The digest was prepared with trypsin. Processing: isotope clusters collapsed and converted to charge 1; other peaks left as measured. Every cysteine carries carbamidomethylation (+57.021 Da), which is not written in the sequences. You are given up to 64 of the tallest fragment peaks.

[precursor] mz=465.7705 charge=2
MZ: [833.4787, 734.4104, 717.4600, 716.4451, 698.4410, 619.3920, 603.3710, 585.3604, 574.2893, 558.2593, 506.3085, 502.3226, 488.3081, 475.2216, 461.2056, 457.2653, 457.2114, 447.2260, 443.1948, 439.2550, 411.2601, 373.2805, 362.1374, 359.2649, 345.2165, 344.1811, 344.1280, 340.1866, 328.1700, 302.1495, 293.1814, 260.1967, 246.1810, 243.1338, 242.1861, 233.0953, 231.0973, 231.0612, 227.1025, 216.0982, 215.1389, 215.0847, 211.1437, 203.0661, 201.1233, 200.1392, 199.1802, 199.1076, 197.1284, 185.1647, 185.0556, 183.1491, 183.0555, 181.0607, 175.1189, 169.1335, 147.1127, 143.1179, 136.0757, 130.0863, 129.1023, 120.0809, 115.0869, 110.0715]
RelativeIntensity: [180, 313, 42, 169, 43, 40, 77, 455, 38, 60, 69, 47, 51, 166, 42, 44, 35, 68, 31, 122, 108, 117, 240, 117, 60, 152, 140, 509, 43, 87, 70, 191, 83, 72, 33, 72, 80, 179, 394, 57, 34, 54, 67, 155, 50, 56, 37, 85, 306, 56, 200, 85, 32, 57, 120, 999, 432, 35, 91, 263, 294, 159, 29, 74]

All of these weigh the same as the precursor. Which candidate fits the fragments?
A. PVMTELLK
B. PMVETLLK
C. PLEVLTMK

The answer is A. Tally of matched b and y ions: 10 for A, 8 for B and 5 for C.

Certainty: very high
Fragment annotation: y1+ 147.11, y2+ 260.20, y3+ 373.28, y4+ 502.32, y5+ 603.37, y6+ 734.41, y7+ 833.48, b2+ 197.13, b3+ 328.17, b5+ 558.26, y1-H2O+ 129.10, y1-NH3+ 130.09, y2-H2O+ 242.19, y5-H2O+ 585.36, y5-H2O++ 293.18, a2+ 169.13, int MT-H2O 215.08, int EL-CO 215.14, int TE 231.10, int MT 233.10, int EL 243.13, int MTE-H2O 344.13, int TEL 344.18, int MTE 362.14, int TELL 457.27, int VMTE 461.21, int MTEL 475.22